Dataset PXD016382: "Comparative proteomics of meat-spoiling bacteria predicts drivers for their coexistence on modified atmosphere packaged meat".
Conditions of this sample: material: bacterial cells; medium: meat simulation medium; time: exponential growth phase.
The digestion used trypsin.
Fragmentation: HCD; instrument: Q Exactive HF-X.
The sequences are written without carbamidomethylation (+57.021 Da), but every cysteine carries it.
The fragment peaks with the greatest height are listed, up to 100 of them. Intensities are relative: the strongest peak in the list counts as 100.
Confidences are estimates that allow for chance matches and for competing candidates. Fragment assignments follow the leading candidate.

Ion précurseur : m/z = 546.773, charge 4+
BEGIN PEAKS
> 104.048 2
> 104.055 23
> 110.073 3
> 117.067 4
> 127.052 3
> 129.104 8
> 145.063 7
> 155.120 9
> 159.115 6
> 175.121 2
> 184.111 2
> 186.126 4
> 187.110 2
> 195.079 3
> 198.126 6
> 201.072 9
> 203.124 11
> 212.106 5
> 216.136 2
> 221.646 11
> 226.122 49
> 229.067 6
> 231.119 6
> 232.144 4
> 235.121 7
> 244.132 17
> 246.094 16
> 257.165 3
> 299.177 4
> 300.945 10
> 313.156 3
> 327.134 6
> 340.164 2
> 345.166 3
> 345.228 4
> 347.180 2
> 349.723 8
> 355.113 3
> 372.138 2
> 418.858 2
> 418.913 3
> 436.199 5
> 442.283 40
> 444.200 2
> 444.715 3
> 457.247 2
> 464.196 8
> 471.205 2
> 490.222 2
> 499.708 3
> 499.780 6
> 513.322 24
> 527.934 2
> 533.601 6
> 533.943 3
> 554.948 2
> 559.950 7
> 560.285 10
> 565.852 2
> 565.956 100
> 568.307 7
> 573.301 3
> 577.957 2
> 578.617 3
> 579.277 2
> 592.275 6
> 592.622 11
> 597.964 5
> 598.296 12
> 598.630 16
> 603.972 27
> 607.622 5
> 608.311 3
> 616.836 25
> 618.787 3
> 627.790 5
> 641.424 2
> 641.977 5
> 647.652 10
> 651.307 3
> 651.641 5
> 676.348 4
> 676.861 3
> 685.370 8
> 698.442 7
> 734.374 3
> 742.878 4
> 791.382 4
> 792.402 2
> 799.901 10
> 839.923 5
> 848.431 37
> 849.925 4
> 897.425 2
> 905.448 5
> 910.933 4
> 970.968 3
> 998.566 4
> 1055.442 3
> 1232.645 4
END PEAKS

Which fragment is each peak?
y1+ = 175.121, y2+ = 232.144, y3+ = 345.228, y4+ = 442.283, y4++ = 221.646, y5+ = 513.322, y5++ = 257.165, y6+ = 641.424, y7+ = 698.442, y7++ = 349.723, y11++ = 499.780, y12++ = 568.307, y13++ = 616.836, y14++ = 685.370, y14+++ = 457.247, y15++ = 742.878, y16++ = 799.901, y16+++ = 533.601, y17++ = 848.431, y17+++ = 565.956, y18++ = 905.448, y18+++ = 603.972, y19++ = 970.968, y19+++ = 647.652, b2+ = 145.063, b3+ = 244.132, b20+++ = 651.641, y14-NH3++ = 676.861, y15-NH3++ = 734.374, y16-NH3++ = 791.382, y17-NH3++ = 839.923, b2-H2O+ = 127.052, b3-H2O+ = 226.122, b5-H2O+ = 471.205, a2+ = 117.067, a3+ = 216.136, int SV-CO = 159.115, int NP-CO = 184.111, int GK = 186.126, int SV = 187.110, int VM-CO = 203.124, int NP = 212.106, int VM = 231.119, int HP = 235.121, int MN = 246.094, int PND = 327.134, int VMN = 345.166, int PNDH = 464.196, immonium M = 104.055, immonium H = 110.073

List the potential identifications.
GSVMNPNDHPHGGGEGKAPIGR
Confidence: near certain

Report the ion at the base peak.
m/z 565.956 is assigned as y17+++, that is, the last 17 residues (PNDHPHGGGEGKAPIGR), charge 3+.

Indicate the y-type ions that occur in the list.
y1, y2, y3, y4, y5, y6, y7, y11, y12, y13, y14, y15, y16, y17, y18 and y19.